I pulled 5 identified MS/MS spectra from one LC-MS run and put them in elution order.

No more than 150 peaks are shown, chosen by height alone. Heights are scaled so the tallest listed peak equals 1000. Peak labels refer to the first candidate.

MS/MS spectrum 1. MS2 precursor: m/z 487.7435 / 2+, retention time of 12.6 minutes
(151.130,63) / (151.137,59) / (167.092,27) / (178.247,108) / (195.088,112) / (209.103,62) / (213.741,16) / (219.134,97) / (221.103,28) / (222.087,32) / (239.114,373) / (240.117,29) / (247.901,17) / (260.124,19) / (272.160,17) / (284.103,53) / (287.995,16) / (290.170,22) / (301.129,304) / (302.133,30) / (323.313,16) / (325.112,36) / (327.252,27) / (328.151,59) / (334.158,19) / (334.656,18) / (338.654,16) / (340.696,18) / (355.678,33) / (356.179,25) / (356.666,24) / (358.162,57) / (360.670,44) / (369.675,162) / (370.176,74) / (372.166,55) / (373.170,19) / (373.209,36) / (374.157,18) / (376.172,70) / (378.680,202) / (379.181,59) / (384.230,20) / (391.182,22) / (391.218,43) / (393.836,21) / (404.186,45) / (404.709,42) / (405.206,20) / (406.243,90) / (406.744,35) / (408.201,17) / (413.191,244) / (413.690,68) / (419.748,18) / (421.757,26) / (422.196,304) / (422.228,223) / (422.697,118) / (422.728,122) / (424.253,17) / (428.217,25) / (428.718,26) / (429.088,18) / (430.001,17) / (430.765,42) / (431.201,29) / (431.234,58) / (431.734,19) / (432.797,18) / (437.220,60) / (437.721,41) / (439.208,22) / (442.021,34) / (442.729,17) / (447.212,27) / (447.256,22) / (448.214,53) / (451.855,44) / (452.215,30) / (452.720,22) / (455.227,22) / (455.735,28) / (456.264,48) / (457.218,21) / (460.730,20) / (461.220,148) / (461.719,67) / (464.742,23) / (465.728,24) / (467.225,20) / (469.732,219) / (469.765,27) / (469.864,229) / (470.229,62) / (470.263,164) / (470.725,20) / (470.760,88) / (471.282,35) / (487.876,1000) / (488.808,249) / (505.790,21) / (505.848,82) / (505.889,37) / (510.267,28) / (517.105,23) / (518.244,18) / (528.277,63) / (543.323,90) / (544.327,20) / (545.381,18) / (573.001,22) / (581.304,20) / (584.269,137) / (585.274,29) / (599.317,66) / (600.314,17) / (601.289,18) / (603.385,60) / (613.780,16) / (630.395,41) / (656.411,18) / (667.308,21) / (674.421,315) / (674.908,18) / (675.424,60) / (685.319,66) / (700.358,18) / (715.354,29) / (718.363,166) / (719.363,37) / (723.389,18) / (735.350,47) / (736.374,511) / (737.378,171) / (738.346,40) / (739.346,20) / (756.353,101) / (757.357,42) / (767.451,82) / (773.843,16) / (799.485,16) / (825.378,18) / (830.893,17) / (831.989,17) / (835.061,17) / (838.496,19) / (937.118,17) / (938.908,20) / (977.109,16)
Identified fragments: 219.134 = y2, 290.170 = y3, 391.218 = y4, 528.277 = y5, 599.317 = y6, 736.374 = y7, 437.220 = y8²⁺, 239.114 = b2, 376.172 = b3, 447.212 = b4, 584.269 = b5, 685.319 = b6, 756.353 = b7, 378.680 = b7²⁺, 422.196 = b8²⁺, 272.160 = y3-H2O, 373.209 = y4-H2O, 510.267 = y5-H2O, 581.304 = y6-H2O, 718.363 = y7-H2O, 428.217 = y8-H2O²⁺, 221.103 = b2-H2O, 358.162 = b3-H2O, 667.308 = b6-H2O, 334.158 = b6-H2O²⁺, 738.346 = b7-H2O, 369.675 = b7-H2O²⁺, 825.378 = b8-H2O, 413.191 = b8-H2O²⁺, 209.103 = int HA, 260.124 = int TAS, 240.117 = b2+i, 370.176 = b7-H2O²⁺+i, 379.181 = b7²⁺+i, 413.690 = b8-H2O²⁺+i, 422.697 = b8²⁺+i, 428.718 = y8-H2O²⁺+i, 437.721 = y8²⁺+i, 585.274 = b5+i, 600.314 = y6+i, 719.363 = y7-H2O+i, 737.378 = y7+i, 739.346 = b7-H2O+i, 757.357 = b7+i
First choice: THHAHTASL, very strong, 99%
Molecular formula: C41H63N15O13
Calculated mass: 973.4730 Da
Protein match: p21-activated protein kinase-interacting protein 1 (PAK1IP1, Q9NWT1)
Protein positions: 37-45
Order not shown by the fragments: none
Another precursor seems to contribute: YHAKSQKL, 2+, precursor 487.77. Ions: 301.129 = b2, 372.166 = b3, 603.385 = y5, 674.421 = y6, 715.354 = b6

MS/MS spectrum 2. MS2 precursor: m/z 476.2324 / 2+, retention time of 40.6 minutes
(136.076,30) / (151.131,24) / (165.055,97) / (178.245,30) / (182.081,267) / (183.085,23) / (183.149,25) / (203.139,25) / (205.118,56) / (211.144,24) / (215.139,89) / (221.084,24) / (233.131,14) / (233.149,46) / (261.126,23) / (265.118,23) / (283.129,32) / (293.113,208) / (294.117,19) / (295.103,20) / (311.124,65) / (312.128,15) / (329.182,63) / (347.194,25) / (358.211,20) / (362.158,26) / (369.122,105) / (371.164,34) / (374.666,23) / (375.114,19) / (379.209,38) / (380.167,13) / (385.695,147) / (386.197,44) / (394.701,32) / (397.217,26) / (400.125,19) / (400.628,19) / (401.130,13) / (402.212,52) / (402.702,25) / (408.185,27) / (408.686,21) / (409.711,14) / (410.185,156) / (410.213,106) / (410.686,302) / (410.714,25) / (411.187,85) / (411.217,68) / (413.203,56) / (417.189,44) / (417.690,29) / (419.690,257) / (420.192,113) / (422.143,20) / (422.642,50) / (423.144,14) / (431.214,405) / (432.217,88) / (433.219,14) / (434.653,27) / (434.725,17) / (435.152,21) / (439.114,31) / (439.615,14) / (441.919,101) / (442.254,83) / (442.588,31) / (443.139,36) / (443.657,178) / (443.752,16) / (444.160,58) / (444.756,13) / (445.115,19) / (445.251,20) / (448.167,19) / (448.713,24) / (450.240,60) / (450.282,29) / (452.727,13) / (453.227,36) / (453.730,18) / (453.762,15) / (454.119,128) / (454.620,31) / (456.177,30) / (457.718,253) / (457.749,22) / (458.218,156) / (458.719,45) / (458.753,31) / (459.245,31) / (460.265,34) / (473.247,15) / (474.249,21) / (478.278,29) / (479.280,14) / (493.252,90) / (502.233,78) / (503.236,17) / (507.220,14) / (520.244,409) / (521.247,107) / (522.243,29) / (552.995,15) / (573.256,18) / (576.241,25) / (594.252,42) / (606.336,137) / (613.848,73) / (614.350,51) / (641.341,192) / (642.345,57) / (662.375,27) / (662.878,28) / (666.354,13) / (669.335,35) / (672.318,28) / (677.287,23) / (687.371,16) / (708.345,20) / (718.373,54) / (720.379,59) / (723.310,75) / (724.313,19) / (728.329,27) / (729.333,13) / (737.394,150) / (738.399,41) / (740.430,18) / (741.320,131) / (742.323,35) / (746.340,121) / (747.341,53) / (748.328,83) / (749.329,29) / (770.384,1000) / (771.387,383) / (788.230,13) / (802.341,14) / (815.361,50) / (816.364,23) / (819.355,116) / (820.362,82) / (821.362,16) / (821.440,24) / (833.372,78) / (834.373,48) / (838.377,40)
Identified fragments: 182.081 = y1, 283.129 = y2, 507.220 = y4, 594.252 = y5, 741.320 = y6, 371.164 = y6²⁺, 838.377 = y7, 419.690 = y7²⁺, 211.144 = b2, 358.211 = b3, 669.335 = b6, 770.384 = b7, 385.695 = b7²⁺, 265.118 = y2-H2O, 576.241 = y5-H2O, 723.310 = y6-H2O, 362.158 = y6-H2O²⁺, 410.686 = y7-H2O²⁺, 183.149 = a2, 641.341 = a6, 312.128 = int SSH, 136.076 = imm. Y, 183.085 = y1+i, 386.197 = b7²⁺+i, 411.187 = y7-H2O²⁺+i, 420.192 = y7²⁺+i, 642.345 = a6+i, 724.313 = y6-H2O+i, 742.323 = y6+i, 771.387 = b7+i
First choice: LPFSSHTY, very strong, 99%
Molecular formula: C45H62N10O13
Calculated mass: 950.4498 Da
Protein match: F-box only protein 34 (FBXO34, Q9NWN3)
Protein positions: 414-421
Order not shown by the fragments: S5-H6
Another precursor seems to contribute: M(ox)LTGTPESV, 2+, precursor 475.73. Ions: 205.118 = y2, 261.126 = b2, 431.214 = y4, 520.244 = b5, 746.340 = b7, 833.372 = b8

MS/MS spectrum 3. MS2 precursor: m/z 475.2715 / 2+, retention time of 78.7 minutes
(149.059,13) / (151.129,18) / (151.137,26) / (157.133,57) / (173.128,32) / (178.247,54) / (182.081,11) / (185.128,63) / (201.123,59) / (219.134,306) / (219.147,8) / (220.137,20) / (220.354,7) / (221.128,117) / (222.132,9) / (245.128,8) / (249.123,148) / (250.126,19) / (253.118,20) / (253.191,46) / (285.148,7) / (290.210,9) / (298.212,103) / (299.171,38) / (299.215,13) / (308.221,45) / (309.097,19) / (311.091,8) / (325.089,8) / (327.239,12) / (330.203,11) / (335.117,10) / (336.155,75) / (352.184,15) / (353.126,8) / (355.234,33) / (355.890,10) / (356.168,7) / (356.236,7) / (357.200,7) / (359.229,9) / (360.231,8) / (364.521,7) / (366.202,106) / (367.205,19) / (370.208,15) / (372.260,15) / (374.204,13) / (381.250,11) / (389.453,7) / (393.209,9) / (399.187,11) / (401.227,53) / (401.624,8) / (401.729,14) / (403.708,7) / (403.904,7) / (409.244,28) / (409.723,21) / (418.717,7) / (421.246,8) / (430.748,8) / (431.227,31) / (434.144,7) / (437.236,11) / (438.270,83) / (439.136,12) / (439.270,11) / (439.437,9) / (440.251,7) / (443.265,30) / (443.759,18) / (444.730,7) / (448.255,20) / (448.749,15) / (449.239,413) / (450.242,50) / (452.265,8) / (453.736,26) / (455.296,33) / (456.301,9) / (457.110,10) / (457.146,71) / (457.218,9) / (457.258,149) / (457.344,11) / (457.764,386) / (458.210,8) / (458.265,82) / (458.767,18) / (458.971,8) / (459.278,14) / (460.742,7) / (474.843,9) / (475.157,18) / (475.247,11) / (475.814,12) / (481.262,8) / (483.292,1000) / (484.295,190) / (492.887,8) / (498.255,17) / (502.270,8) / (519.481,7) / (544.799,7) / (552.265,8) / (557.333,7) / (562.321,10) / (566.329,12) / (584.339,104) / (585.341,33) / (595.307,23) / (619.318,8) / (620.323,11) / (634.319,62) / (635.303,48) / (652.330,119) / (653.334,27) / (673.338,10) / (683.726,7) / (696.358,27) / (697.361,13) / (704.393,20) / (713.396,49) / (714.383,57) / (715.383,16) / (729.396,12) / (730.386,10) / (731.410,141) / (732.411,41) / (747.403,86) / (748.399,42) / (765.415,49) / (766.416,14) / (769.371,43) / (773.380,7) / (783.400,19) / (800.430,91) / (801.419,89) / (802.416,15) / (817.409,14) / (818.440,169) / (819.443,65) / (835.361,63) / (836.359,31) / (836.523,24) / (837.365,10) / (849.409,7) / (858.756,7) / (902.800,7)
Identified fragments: 219.134 = y2, 366.202 = y3, 595.307 = y5, 652.330 = y6, 765.415 = y7, 185.128 = b2, 298.212 = b3, 355.234 = b4, 483.292 = b5, 584.339 = b6, 731.410 = b7, 818.440 = b8, 201.123 = y2-H2O, 449.239 = y4-H2O, 634.319 = y6-H2O, 635.303 = y6-NH3, 747.403 = y7-H2O, 566.329 = b6-H2O, 713.396 = b7-H2O, 714.383 = b7-NH3, 800.430 = b8-H2O, 801.419 = b8-NH3, 157.133 = a2, 327.239 = a4, 455.296 = a5, 221.128 = int TF-CO, 249.123 = int TF, 299.171 = int LGQ, 336.155 = int TFS, 220.137 = y2+i, 222.132 = int TF-CO+i, 250.126 = int TF+i, 299.215 = b3+i, 356.236 = b4+i, 367.205 = y3+i, 450.242 = y4-H2O+i, 456.301 = a5+i, 484.295 = b5+i, 585.341 = b6+i, 653.334 = y6+i, 715.383 = b7-NH3+i, 732.411 = b7+i, 748.399 = y7-H2O+i, 766.416 = y7+i, 802.416 = b8-NH3+i, 819.443 = b8+i
First choice: ALLGQTFSL, very strong, 99%
Molecular formula: C44H72N10O13
Calculated mass: 948.5280 Da
Protein match: SURP and G-patch domain-containing protein 2 (SUGP2, Q8IX01)
Protein positions: 481-489
Order not shown by the fragments: A1-L2

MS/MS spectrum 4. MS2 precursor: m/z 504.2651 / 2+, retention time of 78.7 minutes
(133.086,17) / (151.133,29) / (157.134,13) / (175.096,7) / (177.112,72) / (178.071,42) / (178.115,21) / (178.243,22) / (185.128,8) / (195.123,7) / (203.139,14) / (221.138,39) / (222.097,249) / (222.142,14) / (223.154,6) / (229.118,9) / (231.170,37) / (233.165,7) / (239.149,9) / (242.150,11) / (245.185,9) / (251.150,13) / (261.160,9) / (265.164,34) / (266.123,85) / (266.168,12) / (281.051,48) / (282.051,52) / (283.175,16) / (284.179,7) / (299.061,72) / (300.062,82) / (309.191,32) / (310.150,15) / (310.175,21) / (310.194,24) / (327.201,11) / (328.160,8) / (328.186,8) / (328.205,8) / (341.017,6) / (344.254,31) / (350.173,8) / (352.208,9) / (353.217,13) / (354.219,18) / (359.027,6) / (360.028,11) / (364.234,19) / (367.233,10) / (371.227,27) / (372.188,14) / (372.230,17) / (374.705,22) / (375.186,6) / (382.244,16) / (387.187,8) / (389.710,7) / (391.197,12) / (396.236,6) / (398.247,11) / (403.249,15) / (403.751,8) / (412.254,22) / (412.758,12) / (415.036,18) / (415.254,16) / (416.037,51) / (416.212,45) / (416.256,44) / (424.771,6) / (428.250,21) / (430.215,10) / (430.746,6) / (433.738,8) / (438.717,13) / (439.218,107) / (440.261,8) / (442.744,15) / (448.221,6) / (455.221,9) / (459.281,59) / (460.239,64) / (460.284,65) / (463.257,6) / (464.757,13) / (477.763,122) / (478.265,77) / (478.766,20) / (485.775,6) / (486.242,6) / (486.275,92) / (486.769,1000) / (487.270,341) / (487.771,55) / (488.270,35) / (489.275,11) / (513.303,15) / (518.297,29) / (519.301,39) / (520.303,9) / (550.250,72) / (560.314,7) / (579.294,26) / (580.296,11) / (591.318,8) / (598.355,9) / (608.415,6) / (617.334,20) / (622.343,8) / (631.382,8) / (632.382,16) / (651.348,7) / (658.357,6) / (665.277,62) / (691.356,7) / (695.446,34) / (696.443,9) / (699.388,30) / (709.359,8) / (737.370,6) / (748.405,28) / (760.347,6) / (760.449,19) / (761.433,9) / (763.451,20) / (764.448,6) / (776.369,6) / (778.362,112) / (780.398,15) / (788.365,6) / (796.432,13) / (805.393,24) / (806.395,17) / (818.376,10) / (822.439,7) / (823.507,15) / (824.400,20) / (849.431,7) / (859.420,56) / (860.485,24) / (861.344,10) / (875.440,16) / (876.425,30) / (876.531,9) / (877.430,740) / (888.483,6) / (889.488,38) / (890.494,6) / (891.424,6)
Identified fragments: 203.139 = y2, 350.173 = y3, 463.257 = y4, 560.314 = y5, 617.334 = y6, 780.398 = y7, 391.197 = b3, 448.221 = b4, 658.357 = b6, 805.393 = b7, 876.425 = b8, 788.365 = b7-NH3, 806.395 = b7+i
First choice: NLYGPLM(ox)AL, strong, 90%
Molecular formula: C46H74N10O13S
Calculated mass: 1006.5158 Da
Protein match: Ran GTPase-activating protein 1 (RANGAP1, P46060)
Protein positions: 534-542
Order not shown by the fragments: N1-L2
Another precursor seems to contribute: ALQSLLHLL, 2+, precursor 504.32. Ions: 185.128 = b2, 245.185 = y2, 382.244 = y3, 513.303 = b5, 608.415 = y5, 695.446 = y6, 763.451 = b7, 823.507 = y7, 876.531 = b8

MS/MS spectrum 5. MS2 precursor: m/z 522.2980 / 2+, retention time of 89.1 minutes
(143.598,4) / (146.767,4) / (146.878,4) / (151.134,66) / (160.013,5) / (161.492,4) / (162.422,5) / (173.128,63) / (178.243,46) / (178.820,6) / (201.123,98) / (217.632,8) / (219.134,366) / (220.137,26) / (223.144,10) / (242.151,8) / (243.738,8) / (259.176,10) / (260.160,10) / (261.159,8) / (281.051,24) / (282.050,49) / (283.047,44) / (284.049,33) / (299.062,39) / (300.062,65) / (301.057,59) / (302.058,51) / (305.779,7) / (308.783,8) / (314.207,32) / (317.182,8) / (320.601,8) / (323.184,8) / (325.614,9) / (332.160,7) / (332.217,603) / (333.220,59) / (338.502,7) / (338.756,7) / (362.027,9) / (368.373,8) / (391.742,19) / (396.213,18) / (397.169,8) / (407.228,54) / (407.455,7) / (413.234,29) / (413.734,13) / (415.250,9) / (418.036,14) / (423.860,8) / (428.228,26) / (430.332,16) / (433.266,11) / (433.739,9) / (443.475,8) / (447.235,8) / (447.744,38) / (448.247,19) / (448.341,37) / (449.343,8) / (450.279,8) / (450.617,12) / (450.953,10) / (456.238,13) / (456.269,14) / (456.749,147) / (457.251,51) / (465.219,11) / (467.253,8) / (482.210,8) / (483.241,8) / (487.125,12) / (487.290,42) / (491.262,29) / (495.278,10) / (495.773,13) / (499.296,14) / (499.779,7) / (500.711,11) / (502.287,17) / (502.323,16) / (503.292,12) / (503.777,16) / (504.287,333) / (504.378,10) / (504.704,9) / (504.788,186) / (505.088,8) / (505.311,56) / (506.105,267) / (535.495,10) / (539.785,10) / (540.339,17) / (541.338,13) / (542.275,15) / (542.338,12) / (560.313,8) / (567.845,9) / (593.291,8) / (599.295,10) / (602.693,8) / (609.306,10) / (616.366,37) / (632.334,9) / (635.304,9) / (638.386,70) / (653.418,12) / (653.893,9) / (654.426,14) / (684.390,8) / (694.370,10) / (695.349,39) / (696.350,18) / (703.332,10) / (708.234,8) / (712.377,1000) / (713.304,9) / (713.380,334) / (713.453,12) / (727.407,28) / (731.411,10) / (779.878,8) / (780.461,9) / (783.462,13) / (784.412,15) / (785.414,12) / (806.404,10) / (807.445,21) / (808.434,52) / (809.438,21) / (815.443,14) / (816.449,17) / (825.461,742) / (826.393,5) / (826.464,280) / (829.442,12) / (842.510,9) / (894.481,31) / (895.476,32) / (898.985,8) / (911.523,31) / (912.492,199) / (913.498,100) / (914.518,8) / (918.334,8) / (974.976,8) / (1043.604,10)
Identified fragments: 219.134 = y2, 332.217 = y3, 502.323 = y5, 616.366 = y6, 242.151 = b2, 428.228 = b3, 542.275 = b4, 599.295 = b5, 712.377 = b6, 825.461 = b7, 912.492 = b8, 201.123 = y2-H2O, 314.207 = y3-H2O, 694.370 = b6-H2O, 695.349 = b6-NH3, 807.445 = b7-H2O, 808.434 = b7-NH3, 894.481 = b8-H2O, 220.137 = y2+i, 333.220 = y3+i, 696.350 = b6-NH3+i, 713.380 = b6+i, 809.438 = b7-NH3+i, 826.464 = b7+i, 895.476 = b8-H2O+i, 913.498 = b8+i
First choice: QLWNGIISI, very strong, 99%
Molecular formula: C49H78N12O13
Calculated mass: 1042.5811 Da
Protein match: Multiple C2 and transmembrane domain-containing protein 2 (MCTP2, Q6DN12)
Protein positions: 352-360
Order not shown by the fragments: Q1-L2

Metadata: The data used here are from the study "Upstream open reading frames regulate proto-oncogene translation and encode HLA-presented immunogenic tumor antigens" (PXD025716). Origin (species): Homo sapiens. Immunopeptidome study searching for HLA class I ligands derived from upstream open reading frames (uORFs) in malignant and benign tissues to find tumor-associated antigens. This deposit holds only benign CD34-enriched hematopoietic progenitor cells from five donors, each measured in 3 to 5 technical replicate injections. Digestion protocol: none (no protease). Tandem mass spectra were obtained by CID.